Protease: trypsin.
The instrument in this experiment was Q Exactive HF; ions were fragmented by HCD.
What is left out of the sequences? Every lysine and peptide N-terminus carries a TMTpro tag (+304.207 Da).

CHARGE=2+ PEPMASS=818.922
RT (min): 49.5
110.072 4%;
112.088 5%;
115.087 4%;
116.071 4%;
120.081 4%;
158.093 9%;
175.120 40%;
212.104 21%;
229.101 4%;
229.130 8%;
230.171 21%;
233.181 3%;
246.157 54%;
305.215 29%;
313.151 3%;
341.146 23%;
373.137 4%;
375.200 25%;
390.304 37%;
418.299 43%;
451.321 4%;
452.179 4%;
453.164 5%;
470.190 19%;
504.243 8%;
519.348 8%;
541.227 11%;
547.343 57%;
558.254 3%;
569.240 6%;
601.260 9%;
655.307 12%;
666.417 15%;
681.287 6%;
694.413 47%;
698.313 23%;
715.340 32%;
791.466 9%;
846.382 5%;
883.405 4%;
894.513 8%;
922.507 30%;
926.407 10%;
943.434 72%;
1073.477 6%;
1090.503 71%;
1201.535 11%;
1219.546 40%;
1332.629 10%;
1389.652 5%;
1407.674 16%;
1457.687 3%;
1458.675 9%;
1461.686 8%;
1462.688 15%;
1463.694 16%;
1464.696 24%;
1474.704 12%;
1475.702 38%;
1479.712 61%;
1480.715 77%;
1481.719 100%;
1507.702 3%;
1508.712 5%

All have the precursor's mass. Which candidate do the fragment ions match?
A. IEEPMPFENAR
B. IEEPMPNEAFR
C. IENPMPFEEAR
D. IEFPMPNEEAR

Option D.

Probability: 99%
Interpreted peaks:
m/z 943.434: y8
m/z 1090.503: y9
m/z 547.343: b2
m/z 246.157: y2
m/z 694.413: b3
m/z 418.299: b1
m/z 1219.546: y10
m/z 175.120: y1
m/z 390.304: a1
m/z 715.340: y6
m/z 922.507: b5
m/z 305.215: whole tag
m/z 375.200: y3
m/z 698.313: y6-17
m/z 341.146: int. PNE
m/z 212.104: int. PN
m/z 470.190: int. PNEE
m/z 666.417: a3
m/z 1201.535: y10-18
m/z 541.227: int. PNEEA
m/z 926.407: y8-17
m/z 601.260: y5-17
m/z 158.093: y1-17
m/z 791.466: b4
m/z 894.513: a5
m/z 504.243: y4
m/z 519.348: a2
m/z 229.130: y2-17
m/z 1073.477: y9-17
m/z 569.240: int. PMPNE
m/z 846.382: y7
m/z 112.088: imm R-17
m/z 229.101: int. PM
m/z 373.137: int. NEE
m/z 120.081: imm F